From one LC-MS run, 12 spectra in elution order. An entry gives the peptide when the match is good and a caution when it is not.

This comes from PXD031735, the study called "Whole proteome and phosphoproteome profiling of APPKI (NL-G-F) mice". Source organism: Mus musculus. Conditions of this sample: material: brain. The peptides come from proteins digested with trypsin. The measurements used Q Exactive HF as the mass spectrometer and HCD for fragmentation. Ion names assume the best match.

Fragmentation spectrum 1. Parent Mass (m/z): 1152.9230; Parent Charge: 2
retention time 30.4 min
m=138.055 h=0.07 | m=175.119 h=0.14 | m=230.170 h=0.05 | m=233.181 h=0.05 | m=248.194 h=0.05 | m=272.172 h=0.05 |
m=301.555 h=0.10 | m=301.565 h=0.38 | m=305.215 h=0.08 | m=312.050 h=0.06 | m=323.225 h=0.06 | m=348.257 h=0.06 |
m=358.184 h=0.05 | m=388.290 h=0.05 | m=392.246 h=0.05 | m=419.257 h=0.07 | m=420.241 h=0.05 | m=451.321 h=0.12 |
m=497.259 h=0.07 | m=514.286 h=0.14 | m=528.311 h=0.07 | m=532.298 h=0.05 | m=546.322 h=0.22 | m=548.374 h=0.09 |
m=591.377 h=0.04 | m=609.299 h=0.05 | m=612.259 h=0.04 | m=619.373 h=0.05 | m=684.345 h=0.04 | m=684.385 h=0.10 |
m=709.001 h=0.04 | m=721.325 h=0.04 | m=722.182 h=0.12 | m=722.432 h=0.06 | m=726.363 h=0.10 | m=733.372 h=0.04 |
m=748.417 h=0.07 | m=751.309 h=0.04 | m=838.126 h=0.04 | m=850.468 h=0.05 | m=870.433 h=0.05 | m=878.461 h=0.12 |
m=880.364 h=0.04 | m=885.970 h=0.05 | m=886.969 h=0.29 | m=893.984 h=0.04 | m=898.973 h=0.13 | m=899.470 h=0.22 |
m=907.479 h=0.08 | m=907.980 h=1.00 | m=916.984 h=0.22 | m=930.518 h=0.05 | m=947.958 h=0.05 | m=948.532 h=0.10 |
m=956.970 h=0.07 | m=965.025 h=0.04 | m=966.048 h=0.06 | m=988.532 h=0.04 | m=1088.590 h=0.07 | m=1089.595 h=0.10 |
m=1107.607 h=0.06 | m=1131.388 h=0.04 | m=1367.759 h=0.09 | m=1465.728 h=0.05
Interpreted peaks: none
Likeliest peptide: no reliable match

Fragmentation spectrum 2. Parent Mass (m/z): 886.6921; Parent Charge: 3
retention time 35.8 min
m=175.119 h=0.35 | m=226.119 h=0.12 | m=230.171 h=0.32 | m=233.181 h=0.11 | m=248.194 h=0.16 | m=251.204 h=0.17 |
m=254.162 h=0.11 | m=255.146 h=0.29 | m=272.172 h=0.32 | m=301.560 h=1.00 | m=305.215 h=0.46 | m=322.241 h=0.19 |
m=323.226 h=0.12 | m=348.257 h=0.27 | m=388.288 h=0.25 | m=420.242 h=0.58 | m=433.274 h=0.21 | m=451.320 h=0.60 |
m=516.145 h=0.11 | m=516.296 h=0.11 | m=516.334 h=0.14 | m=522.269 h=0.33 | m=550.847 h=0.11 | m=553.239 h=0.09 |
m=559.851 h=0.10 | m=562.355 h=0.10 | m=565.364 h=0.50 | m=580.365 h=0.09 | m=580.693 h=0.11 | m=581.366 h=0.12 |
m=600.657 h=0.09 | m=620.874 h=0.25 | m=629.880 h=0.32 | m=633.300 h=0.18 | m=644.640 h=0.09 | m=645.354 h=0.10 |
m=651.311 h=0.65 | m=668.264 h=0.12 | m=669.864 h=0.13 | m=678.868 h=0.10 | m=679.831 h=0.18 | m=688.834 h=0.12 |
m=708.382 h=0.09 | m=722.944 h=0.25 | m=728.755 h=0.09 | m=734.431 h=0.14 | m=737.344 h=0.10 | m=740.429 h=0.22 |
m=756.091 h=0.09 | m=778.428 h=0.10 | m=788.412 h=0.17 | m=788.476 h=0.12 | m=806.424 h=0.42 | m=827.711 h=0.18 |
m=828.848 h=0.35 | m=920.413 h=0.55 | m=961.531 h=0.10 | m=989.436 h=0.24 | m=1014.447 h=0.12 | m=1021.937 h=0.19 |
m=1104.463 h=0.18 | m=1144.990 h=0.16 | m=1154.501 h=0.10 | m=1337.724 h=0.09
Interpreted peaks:
m/z 175.119: y1 +R
m/z 272.172: y2 +P
m/z 522.269: y4 +SY
m/z 651.311: y5 +E
m/z 920.413: y8 +PGD
m/z 420.242: b1 +(+304.21)-D
m/z 806.424: b5
m/z 254.162: y2-H2O
m/z 255.146: y2-NH3
m/z 633.300: y5-H2O
m/z 989.436: y9-H3PO4
m/z 1104.463: y10-H3PO4
m/z 788.412: b5-H2O
m/z 679.831: b10-H3PO4^2
m/z 737.344: b11-H3PO4^2
m/z 778.428: a5
m/z 305.215: tag ion
Likeliest peptide: (+304.21)-DVGTEPRS(+79.97)DDDS(+79.97)PGDESYPR
Confidence: fairly high
Competing matches: -
Chemical formula: C96[13C]7H159N27[15N]2O49P2

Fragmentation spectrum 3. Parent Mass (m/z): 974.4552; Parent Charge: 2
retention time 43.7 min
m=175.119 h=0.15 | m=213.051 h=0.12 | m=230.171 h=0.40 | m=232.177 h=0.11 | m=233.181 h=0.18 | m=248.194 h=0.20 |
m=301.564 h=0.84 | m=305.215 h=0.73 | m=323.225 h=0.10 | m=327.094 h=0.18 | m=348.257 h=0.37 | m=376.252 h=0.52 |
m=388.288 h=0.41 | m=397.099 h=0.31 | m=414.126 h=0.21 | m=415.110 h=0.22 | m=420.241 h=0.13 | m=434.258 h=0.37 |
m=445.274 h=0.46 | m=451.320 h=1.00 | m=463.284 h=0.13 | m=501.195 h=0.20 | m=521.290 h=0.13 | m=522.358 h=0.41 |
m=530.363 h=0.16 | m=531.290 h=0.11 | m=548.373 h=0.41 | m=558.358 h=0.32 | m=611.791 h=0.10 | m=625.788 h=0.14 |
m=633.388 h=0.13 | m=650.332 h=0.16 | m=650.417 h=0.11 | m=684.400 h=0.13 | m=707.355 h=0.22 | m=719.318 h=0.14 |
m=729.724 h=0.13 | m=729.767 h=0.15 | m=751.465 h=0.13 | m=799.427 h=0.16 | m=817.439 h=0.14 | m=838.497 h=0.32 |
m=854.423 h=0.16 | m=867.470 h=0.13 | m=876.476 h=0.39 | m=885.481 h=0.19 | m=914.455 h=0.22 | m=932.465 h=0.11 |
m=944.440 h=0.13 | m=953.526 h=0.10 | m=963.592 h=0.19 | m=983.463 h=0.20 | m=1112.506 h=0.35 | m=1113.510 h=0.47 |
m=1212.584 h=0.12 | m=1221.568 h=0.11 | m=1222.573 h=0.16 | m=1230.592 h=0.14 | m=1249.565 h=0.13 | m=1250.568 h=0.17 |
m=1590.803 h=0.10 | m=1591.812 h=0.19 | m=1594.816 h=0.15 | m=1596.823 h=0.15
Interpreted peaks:
m/z 451.320: y1 +K(+304.21)
m/z 522.358: y2 +A
m/z 650.417: y3 +Q
m/z 751.465: y4 +T
m/z 376.252: b1 +(+304.21)-A
m/z 463.284: b2 +S
m/z 633.388: b4 +LG
m/z 445.274: b2-H2O
m/z 558.358: b3-H2O
m/z 817.439: b6-H3PO4
m/z 932.465: b7-H3PO4
m/z 348.257: a1
m/z 548.373: a3
m/z 305.215: tag ion
Likeliest peptide: (+304.21)-ASLGS(+79.97)DDS(+79.97)TQAK(+304.21)
Confidence: low
Competing matches: (+304.21)-AS(+79.97)LGS(+79.97)DDSTQAK(+304.21) (very low); (+304.21)-AS(+79.97)LGSDDS(+79.97)TQAK(+304.21) (very low)
The peaks do not settle the modification site.

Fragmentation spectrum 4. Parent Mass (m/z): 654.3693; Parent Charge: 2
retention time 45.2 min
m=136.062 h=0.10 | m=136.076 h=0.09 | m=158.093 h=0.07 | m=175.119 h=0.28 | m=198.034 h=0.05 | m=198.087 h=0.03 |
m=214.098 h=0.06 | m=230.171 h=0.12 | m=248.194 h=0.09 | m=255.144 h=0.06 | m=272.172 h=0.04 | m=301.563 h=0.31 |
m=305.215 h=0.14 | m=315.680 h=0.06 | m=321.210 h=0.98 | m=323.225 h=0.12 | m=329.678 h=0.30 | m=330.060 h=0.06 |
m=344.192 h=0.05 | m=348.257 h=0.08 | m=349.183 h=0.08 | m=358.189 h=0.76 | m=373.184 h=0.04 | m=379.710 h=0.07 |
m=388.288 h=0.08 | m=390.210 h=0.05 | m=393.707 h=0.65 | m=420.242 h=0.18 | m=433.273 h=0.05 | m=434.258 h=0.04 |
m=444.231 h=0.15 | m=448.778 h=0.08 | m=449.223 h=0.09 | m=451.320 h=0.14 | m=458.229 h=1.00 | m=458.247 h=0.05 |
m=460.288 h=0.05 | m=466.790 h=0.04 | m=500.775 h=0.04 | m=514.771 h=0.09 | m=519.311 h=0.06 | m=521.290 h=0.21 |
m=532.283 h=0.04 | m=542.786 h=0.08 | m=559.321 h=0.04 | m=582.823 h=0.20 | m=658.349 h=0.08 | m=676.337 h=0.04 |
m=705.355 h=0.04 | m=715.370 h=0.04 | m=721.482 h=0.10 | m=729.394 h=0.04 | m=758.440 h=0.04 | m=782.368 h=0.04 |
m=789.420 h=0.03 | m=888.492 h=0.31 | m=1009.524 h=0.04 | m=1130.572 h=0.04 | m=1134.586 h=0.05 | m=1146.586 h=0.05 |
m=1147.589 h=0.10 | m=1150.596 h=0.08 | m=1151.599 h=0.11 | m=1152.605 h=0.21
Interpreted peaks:
m/z 175.119: y1 +R
m/z 390.210: y4 +SGA
m/z 532.283: y6 +AA
m/z 676.337: y8 +GS
m/z 789.420: y9 +L
m/z 888.492: y10 +V
m/z 420.242: b1 +(+304.21)-D
m/z 519.311: b2 +V
m/z 158.093: y1-NH3
m/z 373.184: y4-NH3
m/z 758.440: b5-H2O
m/z 305.215: tag ion
Likeliest peptide: (+304.21)-DVLGSAASGAR
Confidence: fairly high
Competing matches: -
Chemical formula: C48[13C]7H95N15[15N]2O19; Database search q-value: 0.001

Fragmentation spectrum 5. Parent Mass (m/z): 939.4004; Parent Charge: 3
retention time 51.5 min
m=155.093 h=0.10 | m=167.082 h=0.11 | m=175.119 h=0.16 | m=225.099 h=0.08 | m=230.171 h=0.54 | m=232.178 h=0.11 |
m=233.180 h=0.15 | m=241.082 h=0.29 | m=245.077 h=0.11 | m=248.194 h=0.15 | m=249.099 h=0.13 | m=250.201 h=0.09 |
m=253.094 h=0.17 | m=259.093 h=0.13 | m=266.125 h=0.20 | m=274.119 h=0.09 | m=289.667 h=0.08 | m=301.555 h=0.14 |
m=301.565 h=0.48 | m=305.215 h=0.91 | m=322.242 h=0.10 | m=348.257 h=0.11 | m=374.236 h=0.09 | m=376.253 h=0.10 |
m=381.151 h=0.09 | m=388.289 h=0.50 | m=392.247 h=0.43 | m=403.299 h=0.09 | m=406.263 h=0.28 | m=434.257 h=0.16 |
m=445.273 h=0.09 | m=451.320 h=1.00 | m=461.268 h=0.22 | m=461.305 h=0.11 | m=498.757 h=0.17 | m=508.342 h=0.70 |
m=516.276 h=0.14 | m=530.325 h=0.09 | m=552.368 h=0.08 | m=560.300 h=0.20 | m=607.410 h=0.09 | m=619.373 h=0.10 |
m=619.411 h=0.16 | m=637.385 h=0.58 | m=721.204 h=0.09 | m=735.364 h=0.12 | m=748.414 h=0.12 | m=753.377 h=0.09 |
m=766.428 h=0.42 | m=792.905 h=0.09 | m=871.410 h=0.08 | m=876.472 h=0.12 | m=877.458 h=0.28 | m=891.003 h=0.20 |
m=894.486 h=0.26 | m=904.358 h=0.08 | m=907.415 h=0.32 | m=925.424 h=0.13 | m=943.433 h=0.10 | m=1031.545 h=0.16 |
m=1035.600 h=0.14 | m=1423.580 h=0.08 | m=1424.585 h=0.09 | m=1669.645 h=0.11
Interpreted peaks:
m/z 451.320: y1 +K(+304.21)
m/z 508.342: y2 +G
m/z 637.385: y3 +E
m/z 766.428: y4 +E
m/z 894.486: y5 +Q
m/z 1031.545: y6 +H
m/z 516.276: y6^2
m/z 392.247: b1 +(+304.21)-S
m/z 619.373: y3-H2O
m/z 748.414: y4-H2O
m/z 876.472: y5-H2O
m/z 877.458: y5-NH3
m/z 461.268: b2-H3PO4
m/z 753.377: b4-H3PO4
m/z 925.424: b6-H3PO4
m/z 381.151: internal DHQ
m/z 305.215: tag ion
Likeliest peptide: (+304.21)-SS(+79.97)YEGDEEEEMDHQEEGK(+304.21)
Confidence: fairly high
Competing matches: (+304.21)-S(+79.97)SYEGDEEEEMDHQEEGK(+304.21) (very low)
The peaks do not settle the modification site.
Chemical formula: C100[13C]14H173N24[15N]4O50PS

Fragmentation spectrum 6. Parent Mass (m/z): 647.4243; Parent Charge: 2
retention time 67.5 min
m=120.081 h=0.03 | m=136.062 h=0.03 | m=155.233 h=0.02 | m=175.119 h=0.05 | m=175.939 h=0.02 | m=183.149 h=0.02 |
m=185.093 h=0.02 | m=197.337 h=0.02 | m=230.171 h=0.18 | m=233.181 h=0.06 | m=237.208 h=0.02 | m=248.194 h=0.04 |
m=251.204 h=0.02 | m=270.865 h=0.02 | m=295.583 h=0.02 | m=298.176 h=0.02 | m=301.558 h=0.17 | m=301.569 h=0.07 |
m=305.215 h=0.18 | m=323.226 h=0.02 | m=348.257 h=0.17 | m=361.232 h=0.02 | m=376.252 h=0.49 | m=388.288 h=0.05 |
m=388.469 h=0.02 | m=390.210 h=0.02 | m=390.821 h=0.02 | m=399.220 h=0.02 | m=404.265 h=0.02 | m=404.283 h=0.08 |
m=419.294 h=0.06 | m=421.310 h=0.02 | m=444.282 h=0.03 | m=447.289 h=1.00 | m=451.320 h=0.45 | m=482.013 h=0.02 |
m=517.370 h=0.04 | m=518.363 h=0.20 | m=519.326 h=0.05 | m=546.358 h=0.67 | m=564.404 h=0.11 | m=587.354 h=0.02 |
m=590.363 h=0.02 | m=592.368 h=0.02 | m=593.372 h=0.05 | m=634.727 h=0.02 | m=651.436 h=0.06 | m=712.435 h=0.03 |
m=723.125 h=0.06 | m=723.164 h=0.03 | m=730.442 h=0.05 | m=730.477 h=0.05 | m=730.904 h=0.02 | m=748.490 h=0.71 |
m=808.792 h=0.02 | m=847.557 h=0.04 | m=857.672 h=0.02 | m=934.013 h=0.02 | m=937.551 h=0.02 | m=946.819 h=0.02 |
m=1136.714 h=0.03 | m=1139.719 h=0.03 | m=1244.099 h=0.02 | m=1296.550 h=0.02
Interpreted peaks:
m/z 451.320: y1 +K(+304.21)
m/z 564.404: y2 +I
m/z 651.436: y3 +S
m/z 748.490: y4 +P
m/z 847.557: y5 +V
m/z 376.252: b1 +(+304.21)-A
m/z 447.289: b2 +A
m/z 546.358: b3 +V
m/z 730.442: b5 +PS
m/z 730.477: y4-H2O
m/z 712.435: b5-H2O
m/z 348.257: a1
m/z 419.294: a2
m/z 518.363: a3
m/z 185.093: internal PS
m/z 298.176: internal PSI
m/z 305.215: tag ion
Likeliest peptide: (+304.21)-AAVPSIK(+304.21)
Confidence: fairly high
Competing matches: -
Chemical formula: C47[13C]14H106N10[15N]4O15; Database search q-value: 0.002

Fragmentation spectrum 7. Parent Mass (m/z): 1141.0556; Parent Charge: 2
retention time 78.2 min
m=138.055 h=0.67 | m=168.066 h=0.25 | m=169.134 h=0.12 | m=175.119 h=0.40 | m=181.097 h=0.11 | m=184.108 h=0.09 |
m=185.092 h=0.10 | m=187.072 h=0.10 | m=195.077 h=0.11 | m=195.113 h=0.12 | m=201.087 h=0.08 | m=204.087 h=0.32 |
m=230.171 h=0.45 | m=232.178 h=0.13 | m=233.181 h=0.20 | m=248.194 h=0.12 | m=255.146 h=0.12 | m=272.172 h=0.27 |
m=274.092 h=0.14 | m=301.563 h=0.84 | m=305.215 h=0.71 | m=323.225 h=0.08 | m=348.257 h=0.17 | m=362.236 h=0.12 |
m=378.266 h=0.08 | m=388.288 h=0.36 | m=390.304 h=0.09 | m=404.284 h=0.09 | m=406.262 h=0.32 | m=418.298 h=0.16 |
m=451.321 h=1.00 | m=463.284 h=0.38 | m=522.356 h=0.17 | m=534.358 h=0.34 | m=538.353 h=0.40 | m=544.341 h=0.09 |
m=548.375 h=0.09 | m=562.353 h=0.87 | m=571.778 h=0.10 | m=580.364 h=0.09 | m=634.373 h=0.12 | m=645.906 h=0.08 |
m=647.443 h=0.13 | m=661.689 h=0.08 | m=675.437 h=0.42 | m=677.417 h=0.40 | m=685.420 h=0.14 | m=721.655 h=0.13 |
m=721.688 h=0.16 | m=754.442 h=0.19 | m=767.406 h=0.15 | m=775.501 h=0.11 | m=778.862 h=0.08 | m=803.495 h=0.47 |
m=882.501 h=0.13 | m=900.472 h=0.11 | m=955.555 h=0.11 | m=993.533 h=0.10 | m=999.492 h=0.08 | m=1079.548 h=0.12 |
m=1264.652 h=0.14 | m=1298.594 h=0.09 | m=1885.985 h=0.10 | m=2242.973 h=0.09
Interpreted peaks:
m/z 451.321: y1 +K(+304.21)
m/z 538.353: y2 +S
m/z 685.420: y3 +F
m/z 406.262: b1 +(+304.21)-T
m/z 463.284: b2 +G
m/z 562.353: b3 +V
m/z 675.437: b4 +I
m/z 803.495: b5 +Q
m/z 754.442: y4-H3PO4
m/z 882.501: y5-H3PO4
m/z 544.341: b3-H2O
m/z 378.266: a1
m/z 534.358: a3
m/z 647.443: a4
m/z 775.501: a5
m/z 305.215: tag ion
Likeliest peptide: (+304.21)-TGVIQT(+79.97)STEQS(+79.97)FSK(+304.21)
Confidence: low
Competing matches: (+304.21)-TGVIQTS(+79.97)TEQS(+79.97)FSK(+304.21) (low); (+304.21)-TGVIQTST(+79.97)EQS(+79.97)FSK(+304.21) (very low)
The peaks do not settle the modification site.

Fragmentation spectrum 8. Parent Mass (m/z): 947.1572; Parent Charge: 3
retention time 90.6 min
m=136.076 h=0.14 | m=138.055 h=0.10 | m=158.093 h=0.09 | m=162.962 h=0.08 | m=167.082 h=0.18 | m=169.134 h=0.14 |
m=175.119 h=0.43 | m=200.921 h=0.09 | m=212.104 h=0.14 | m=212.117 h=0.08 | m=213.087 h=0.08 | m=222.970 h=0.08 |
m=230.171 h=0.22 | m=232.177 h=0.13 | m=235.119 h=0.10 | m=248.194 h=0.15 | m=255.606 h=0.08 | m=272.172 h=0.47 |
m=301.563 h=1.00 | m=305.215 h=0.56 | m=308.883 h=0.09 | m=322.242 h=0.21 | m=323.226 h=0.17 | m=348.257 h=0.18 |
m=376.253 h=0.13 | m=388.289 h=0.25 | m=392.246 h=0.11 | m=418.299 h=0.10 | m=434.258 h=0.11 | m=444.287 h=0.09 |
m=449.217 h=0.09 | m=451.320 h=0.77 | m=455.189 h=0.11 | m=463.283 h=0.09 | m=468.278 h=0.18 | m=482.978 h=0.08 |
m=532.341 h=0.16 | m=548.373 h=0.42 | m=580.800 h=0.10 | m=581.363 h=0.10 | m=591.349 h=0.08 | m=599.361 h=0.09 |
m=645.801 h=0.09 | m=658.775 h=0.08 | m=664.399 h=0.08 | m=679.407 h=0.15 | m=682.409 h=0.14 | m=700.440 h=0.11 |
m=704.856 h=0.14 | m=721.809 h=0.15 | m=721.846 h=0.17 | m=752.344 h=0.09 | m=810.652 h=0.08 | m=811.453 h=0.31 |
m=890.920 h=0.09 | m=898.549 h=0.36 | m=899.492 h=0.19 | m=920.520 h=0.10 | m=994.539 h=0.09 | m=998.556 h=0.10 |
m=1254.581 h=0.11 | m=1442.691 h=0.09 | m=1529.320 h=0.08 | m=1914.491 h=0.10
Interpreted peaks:
m/z 451.320: y1 +K(+304.21)
m/z 679.407: y3 +NN
m/z 899.492: y5 +GY
m/z 998.556: y6 +V
m/z 468.278: b1 +(+304.21)-Y
m/z 581.363: b2 +L
m/z 682.409: b3 +T
m/z 811.453: b4 +E
m/z 580.800: b7^2 +HPD
m/z 664.399: b3-H2O
m/z 455.189: internal PNNE
m/z 136.076: imm. Y
m/z 305.215: tag ion
Likeliest peptide: (+304.21)-YLTEHPDPNNENIVGYNNK(+304.21)
Confidence: high
Competing matches: -
Chemical formula: C113[13C]14H193N29[15N]4O40; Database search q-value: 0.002

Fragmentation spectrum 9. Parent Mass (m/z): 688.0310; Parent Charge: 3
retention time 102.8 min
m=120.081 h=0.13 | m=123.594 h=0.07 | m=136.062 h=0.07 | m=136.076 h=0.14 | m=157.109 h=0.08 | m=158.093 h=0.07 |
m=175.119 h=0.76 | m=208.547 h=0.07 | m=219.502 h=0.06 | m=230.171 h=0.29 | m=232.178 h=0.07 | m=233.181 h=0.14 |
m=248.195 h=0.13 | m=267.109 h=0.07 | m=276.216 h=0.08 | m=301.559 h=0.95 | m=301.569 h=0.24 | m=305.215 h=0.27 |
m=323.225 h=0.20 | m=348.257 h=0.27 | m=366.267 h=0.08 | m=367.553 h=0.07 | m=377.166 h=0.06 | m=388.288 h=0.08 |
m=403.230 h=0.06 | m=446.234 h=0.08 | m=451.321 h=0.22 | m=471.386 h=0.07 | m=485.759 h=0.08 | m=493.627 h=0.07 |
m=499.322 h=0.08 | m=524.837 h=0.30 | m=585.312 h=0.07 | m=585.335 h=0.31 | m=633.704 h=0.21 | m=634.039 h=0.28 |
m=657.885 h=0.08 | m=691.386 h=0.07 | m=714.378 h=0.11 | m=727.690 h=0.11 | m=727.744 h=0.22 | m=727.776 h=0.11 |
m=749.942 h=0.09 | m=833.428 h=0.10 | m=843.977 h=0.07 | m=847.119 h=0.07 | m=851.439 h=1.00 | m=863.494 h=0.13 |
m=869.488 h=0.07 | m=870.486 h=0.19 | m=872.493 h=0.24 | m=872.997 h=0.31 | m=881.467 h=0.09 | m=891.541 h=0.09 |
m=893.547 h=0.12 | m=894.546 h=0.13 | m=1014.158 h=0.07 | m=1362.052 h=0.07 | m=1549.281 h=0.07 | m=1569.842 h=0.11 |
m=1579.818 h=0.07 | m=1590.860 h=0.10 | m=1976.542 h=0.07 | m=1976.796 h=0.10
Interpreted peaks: none
Likeliest peptide: unknown

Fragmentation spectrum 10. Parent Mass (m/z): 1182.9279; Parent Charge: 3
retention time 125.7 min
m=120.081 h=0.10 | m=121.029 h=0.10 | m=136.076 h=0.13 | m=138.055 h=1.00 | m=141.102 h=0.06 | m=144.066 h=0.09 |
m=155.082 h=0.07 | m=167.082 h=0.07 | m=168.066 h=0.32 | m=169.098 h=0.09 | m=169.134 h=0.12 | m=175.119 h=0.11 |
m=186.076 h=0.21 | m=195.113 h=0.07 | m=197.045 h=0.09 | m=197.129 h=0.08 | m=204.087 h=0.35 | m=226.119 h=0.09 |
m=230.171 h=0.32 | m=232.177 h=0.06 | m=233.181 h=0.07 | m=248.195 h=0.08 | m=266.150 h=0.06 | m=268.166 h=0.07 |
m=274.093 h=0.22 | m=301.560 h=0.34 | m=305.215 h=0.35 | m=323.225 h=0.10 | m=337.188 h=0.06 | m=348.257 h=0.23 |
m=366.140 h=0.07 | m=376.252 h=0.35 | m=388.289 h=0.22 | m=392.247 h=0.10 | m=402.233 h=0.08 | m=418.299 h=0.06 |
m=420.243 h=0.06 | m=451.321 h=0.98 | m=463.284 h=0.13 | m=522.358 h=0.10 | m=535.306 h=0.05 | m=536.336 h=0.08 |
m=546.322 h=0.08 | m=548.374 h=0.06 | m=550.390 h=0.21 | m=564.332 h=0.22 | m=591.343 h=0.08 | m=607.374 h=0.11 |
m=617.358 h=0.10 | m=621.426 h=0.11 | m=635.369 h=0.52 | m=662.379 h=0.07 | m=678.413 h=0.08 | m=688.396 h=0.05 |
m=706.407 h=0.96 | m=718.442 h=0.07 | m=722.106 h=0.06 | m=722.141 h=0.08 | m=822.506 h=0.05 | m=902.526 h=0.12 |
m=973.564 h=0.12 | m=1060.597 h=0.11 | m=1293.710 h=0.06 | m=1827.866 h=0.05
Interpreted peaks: none
Likeliest peptide: none found

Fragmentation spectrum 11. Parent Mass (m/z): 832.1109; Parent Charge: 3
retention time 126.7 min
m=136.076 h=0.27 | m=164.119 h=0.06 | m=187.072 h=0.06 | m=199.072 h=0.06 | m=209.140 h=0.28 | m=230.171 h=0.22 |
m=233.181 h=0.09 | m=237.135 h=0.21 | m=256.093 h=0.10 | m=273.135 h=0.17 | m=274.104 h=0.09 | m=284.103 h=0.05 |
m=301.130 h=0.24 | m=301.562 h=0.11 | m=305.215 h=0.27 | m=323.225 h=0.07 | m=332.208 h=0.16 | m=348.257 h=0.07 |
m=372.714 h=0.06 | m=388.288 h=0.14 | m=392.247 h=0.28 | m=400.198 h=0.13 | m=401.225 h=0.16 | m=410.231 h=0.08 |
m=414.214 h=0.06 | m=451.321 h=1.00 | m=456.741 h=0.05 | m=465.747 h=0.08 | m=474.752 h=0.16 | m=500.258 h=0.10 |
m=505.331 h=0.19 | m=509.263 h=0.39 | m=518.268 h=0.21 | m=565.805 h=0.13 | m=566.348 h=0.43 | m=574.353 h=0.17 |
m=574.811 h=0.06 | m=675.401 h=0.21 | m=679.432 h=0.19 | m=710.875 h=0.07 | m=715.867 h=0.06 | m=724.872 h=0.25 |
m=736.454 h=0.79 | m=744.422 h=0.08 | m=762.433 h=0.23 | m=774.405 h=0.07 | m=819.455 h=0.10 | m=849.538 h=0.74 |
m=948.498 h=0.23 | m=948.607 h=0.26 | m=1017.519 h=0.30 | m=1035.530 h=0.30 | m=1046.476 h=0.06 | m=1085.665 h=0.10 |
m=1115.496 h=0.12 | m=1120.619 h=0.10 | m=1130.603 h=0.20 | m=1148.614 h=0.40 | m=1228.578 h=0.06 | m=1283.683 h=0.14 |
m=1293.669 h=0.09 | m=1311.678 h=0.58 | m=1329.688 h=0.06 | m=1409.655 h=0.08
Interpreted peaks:
m/z 451.321: y1 +K(+304.21)
m/z 566.348: y2 +D
m/z 679.432: y3 +L
m/z 736.454: y4 +G
m/z 849.538: y5 +L
m/z 948.607: y6 +V
m/z 1085.665: y7 +H
m/z 392.247: b1 +(+304.21)-S
m/z 505.331: b2 +L
m/z 1046.476: b7
m/z 1409.655: b10 +SLY
m/z 574.353: b3-H3PO4
m/z 675.401: b4-H3PO4
m/z 762.433: b5-H3PO4
m/z 819.455: b6-H3PO4
m/z 948.498: b7-H3PO4
m/z 1035.530: b8-H3PO4
m/z 1115.496: b8-H2O
m/z 1148.614: b9-H3PO4
m/z 1228.578: b9-H2O
m/z 1311.678: b10-H3PO4
m/z 724.872: b11-H3PO4^2
m/z 774.405: b12-H3PO4^2
m/z 187.072: internal GE
m/z 209.140: internal HV-CO
m/z 237.135: internal HV
m/z 256.093: internal SGE-H2O
m/z 273.135: internal YH-CO
m/z 274.104: internal SGE
m/z 301.130: internal YH
m/z 400.198: internal YHV
m/z 414.214: internal LYH
m/z 136.076: imm. Y
m/z 305.215: tag ion
Likeliest peptide: (+304.21)-SLS(+79.97)TSGESLYHVLGLDK(+304.21)
Confidence: medium
Competing matches: (+304.21)-SLSTS(+79.97)GESLYHVLGLDK(+304.21) (very low); (+304.21)-SLST(+79.97)SGESLYHVLGLDK(+304.21) (very low)
The peaks do not settle the modification site.

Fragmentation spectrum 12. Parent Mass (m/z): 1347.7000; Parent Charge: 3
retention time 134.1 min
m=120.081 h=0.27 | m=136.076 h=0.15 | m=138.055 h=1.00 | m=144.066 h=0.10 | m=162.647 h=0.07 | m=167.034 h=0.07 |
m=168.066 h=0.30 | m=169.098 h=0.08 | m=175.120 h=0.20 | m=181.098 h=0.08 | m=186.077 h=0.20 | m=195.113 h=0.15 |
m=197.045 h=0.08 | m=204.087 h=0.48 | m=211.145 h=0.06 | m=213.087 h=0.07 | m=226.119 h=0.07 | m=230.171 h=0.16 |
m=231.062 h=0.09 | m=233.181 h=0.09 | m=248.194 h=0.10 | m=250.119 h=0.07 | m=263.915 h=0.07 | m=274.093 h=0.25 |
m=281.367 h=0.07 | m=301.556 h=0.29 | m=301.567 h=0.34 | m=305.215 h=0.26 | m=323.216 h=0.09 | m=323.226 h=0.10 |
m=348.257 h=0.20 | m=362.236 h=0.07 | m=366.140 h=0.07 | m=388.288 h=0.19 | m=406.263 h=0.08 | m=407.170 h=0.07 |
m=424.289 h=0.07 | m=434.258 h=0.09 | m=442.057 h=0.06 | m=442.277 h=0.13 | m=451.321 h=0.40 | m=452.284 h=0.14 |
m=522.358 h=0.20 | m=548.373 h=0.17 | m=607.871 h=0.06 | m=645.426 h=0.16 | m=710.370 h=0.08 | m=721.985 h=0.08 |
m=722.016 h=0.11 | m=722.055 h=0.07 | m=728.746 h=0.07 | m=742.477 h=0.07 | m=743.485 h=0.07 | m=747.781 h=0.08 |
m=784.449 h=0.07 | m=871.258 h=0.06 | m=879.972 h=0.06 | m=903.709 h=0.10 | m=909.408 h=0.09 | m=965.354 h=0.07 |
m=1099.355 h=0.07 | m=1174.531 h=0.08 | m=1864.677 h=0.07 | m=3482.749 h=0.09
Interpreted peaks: none
Likeliest peptide: unidentified